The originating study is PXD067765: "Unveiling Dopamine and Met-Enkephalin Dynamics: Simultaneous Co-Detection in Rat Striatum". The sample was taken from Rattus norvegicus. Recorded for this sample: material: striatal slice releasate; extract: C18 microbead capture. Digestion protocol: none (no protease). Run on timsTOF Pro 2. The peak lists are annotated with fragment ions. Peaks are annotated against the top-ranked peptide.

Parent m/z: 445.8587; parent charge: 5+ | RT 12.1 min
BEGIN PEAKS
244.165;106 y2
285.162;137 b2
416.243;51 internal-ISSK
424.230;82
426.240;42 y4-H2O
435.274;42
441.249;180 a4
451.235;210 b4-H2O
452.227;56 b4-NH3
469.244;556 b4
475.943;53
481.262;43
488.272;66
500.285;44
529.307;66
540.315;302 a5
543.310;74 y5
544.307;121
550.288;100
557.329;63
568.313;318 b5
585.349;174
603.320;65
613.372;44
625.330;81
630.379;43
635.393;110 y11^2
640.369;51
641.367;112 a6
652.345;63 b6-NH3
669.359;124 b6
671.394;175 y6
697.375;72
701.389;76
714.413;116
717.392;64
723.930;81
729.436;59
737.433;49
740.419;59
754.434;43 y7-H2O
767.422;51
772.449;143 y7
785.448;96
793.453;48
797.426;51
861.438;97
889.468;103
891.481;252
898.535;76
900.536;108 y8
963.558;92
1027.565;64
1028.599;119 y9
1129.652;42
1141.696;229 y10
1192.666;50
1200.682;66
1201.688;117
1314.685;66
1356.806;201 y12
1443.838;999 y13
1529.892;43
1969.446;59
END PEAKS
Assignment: RQPSVTISSKIQKTKVEAPK (99%)
Modified residues: none | Molecular formula: C97H173N29O30 | Backbone bonds with an ion: 14 of 19 | From protein: Neurofilament medium polypeptide (Nefm, P12839) | Residues: 426-445 | Precursor neutral mass: 2224.257 Da | Stretches of unproven order: R1-Q2, P3-S4, V16-A18, P19-K20